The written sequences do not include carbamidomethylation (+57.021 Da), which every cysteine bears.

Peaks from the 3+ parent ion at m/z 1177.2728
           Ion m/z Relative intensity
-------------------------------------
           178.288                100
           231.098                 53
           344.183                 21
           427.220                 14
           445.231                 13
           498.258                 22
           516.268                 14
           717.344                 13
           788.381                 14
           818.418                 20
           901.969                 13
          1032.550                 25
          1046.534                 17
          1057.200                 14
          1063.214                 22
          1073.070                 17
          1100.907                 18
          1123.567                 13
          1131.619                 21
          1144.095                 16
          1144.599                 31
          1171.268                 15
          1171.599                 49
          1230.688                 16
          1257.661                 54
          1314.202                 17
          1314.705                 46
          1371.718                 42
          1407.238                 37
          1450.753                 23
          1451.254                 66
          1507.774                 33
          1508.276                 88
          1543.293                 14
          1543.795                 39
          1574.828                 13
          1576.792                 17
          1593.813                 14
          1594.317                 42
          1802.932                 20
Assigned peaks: 231.098 b2 | 344.183 b3 | 427.220 b4-H2O | 445.231 b4 | 498.258 b5-H2O | 516.268 b5 | 717.344 b7 | 788.381 b8 | 818.418 y7 | 901.969 y16++ | 1032.550 y9 | 1131.619 y10 | 1144.095 y20++ | 1144.599 y20++ iso1 | 1171.268 p-H2O+++ | 1171.599 p-NH3+++ | 1230.688 y11 | 1257.661 y22++ | 1314.202 y23++ | 1314.705 y23++ iso1 | 1371.718 y24++ | 1407.238 y25++ | 1450.753 y26++ | 1451.254 y26++ iso1 | 1507.774 y27++ | 1508.276 y27++ iso1 | 1543.293 y28++ | 1543.795 y28++ iso1 | 1593.813 y29++ | 1594.317 y29++ iso1 | 1802.932 y16
Top candidate: TEITANSADINLE[+14.0157]DLITQEDVVVTLSHQGYVK (confidence 0.25) or TEITANSADINLED[+14.0157]LITQEDVVVTLSHQGYVK (confidence 0.10) or another sequence or form (confidence 0.65)
The site of the modification is ambiguous.
Observed mass: 3528.797 Da

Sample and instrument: The sample was prepared from Escherichia coli. Sample conditions: fraction: peptide SEC fraction 5. The peptides come from proteins digested with trypsin. Mass spectrometer Orbitrap Fusion Lumos, fragmentation HCD.